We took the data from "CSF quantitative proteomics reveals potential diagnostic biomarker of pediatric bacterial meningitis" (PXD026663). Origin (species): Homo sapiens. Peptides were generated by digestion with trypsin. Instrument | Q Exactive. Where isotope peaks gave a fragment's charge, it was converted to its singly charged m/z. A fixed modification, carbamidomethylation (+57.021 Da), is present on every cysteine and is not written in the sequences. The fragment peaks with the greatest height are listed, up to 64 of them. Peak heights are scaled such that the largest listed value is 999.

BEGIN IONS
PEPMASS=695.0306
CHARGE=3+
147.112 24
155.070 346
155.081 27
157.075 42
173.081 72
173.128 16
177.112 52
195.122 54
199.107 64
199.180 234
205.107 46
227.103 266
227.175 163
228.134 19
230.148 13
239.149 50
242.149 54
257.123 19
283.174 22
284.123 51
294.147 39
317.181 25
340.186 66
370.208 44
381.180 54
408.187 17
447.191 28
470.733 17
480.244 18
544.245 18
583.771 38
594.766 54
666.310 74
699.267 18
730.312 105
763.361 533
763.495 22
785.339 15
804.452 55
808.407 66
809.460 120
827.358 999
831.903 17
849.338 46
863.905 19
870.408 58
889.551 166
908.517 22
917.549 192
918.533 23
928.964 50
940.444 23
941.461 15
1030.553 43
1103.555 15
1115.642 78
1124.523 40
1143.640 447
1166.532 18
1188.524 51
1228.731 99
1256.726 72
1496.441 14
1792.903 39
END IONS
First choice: LIESLFTIQKM[Oxidation]IMDQEK
Probability correct: 0.70
Could also be: LIESLFTIQKMIM[Oxidation]DQEK [0.15]
Source protein: General transcription factor 3C polypeptide 1 (GTF3C1, Q12789); Location: 630-646; Organism: Homo sapiens
Interpreted peaks under the best match: 147.112 [y_1] | 199.180 [a_2] | 227.175 [b_2] | 447.191 [y_7-17^2] | 583.771 [y_9^2] | 763.361 [y_6] | 804.452 [b_7] | 917.549 [b_8] | 928.964 [y_15^2] | 1166.532 [y_9] | 1256.726 [b_11-64] | 1792.903 [y_15-64]